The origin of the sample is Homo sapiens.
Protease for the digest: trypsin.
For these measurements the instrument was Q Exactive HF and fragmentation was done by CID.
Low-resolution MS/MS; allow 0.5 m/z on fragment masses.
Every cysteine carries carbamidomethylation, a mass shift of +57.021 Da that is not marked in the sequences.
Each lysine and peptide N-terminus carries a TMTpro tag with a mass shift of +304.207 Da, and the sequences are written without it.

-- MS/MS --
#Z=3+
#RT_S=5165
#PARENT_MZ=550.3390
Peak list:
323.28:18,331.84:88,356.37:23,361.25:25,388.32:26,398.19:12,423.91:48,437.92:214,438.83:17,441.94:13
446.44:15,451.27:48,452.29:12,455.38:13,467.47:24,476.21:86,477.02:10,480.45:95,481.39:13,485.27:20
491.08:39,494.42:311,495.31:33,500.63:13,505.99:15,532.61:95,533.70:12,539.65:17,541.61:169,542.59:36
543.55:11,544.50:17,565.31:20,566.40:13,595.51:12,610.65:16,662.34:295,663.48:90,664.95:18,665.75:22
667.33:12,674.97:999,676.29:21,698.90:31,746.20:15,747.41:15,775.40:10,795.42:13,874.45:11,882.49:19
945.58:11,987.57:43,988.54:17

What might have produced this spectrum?
VHIGYLPNK [99%]

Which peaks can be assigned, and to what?
y_3++: 331.84
b_4++: 356.37
y_4++: 388.32
b_5++: 437.92
y_1: 451.27
y_1 isotope: 452.29
b_6-H2O++: 485.27
b_6++: 494.42
y_2: 565.31
y_3: 662.34
y_3 isotope: 663.48
b_6: 987.57
b_6 isotope: 988.54

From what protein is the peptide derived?
GTP cyclohydrolase 1 (GCH1, P30793), residues 152 to 160.